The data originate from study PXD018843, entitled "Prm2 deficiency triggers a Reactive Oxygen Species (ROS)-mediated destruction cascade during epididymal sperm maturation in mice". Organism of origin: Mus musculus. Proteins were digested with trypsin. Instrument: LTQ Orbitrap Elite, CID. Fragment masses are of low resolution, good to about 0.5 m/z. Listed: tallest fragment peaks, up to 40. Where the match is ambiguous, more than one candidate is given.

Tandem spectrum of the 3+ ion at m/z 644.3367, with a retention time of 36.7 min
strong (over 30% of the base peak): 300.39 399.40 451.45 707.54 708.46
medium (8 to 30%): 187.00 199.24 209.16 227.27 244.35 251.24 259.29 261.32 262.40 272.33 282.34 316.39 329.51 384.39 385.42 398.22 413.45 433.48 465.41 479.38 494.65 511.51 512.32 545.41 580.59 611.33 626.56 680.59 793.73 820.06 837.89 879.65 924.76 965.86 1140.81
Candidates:
1. GELIQHISSEEPVLHN[Deamidated]K (confidence 65%)
2. GELIQ[Deamidated]HISSEEPVLHNK (confidence 15%)
The fragments leave the site open.
Neutral mass: 1929.988 Da
Labelled peaks, taking the likeliest candidate:
m/z 399.40: y_3 +HN[Deamidated]K
m/z 512.32: y_4 +L
m/z 611.33: y_5 +V
m/z 708.46: y_6 +P
m/z 1140.81: y_10
m/z 300.39: b_3 +GEL
m/z 413.45: b_4 +I
m/z 965.86: b_9
m/z 244.35: y_2-H2O
m/z 282.34: b_3-H2O
m/z 272.33: a_3
m/z 385.42: a_4